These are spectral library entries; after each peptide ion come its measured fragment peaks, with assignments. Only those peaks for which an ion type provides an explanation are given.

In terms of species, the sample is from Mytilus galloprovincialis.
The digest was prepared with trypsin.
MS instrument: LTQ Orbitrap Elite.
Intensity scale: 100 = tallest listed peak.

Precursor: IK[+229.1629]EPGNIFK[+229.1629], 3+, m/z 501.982
[
[102.054, 11%] <E immonium>
[120.081, 29%] <F immonium>
[230.170, 87%] <whole tag>
[269.124, 25%] <PGN internal>
[376.276, 68%] <y1>
[471.349, 29%] <b2>
[523.344, 100%] <y2>
[572.396, 19%] <a3>
[600.391, 48%] <b3>
[636.429, 20%] <y3>
[750.471, 7%] <y4>
[754.465, 8%] <b5>
[868.509, 10%] <b6>
]
Chance of being right: 99%

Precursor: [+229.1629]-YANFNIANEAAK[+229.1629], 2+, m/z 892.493
[
[230.171, 100%] <whole tag>
[365.239, 13%] <a1>
[376.277, 11%] <y1>
[393.235, 21%] <b1>
[464.272, 16%] <b2>
[578.315, 22%] <b3>
[697.390, 14%] <a4>
[725.387, 10%] <b4>
[832.479, 9%] <y6>
[839.428, 20%] <b5>
[952.508, 8%] <b6>
]
Chance of being right: 99%

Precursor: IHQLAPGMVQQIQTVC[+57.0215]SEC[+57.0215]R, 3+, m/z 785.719
[
[101.071, 34%] <Q immonium>
[104.053, 21%] <M immonium>
[110.071, 33%] <H immonium>
[133.043, 16%] <C(cam) immonium>
[155.081, 23%] <PG internal>
[175.119, 22%] <y1>
[251.150, 86%] <b2>
[257.124, 11%] <QQ internal>
[266.124, 15%] <HQ internal>
[286.122, 15%] <PGM internal>
[318.123, 22%] <y2-NH3>
[335.149, 21%] <y2>
[379.208, 100%] <b3>
[450.245, 24%] <HQLA internal>
[464.192, 14%] <y3>
[492.292, 50%] <b4>
[551.224, 16%] <y4>
[563.329, 68%] <b5>
[711.253, 61%] <y5>
[717.404, 36%] <b7>
[810.322, 39%] <y6>
[848.444, 46%] <b8>
[911.367, 50%] <y7>
[1021.419, 11%] <y8-H2O>
[1039.429, 83%] <y8>
[1152.515, 28%] <y9>
[1280.574, 13%] <y10>
]
Chance of being right: 99%

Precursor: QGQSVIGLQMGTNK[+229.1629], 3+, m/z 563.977
[
[101.070, 41%] <a1>
[104.052, 13%] <M immonium>
[169.061, 12%] <b2-NH3>
[186.087, 22%] <b2>
[230.170, 100%] <whole tag>
[297.119, 38%] <b3-NH3>
[299.171, 13%] <GLQ internal>
[314.146, 15%] <b3>
[376.275, 68%] <y1>
[383.167, 18%] <b4-H2O>
[384.150, 17%] <b4-NH3>
[482.235, 22%] <b5-H2O>
[490.318, 41%] <y2>
[591.366, 21%] <y3>
[630.377, 48%] <y4-H2O>
[648.388, 75%] <y4>
[652.339, 19%] <b7-H2O>
[761.418, 28%] <y5-H2O>
[779.428, 29%] <y5>
]
Chance of being right: 99%

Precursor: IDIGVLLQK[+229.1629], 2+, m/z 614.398
[
[157.098, 11%] <GV internal>
[171.113, 18%] <IG internal>
[201.124, 49%] <a2>
[213.161, 11%] <VL internal>
[229.119, 75%] <b2>
[230.171, 53%] <whole tag>
[270.181, 29%] <IGV internal>
[286.140, 44%] <DIG internal>
[342.203, 11%] <b3>
[376.276, 79%] <y1>
[385.208, 19%] <DIGV internal>
[399.224, 19%] <b4>
[486.325, 12%] <y2-H2O>
[487.308, 8%] <y2-NH3>
[504.335, 100%] <y2>
[617.419, 94%] <y3>
[730.504, 83%] <y4>
[886.590, 21%] <y6>
]
Chance of being right: 99%

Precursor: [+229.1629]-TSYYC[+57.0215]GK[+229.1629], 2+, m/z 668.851
[
[136.075, 17%] <Y immonium>
[230.170, 100%] <whole tag>
[303.223, 28%] <a1>
[331.218, 22%] <b1>
[376.275, 12%] <y1>
[390.255, 10%] <a2>
[418.251, 21%] <b2>
[433.297, 19%] <y2>
[553.318, 14%] <a3>
[581.313, 16%] <b3>
[593.330, 26%] <y3>
[716.381, 14%] <a4>
[744.379, 9%] <b4>
[756.393, 13%] <y4>
[1006.482, 12%] <y6>
]
Chance of being right: 99%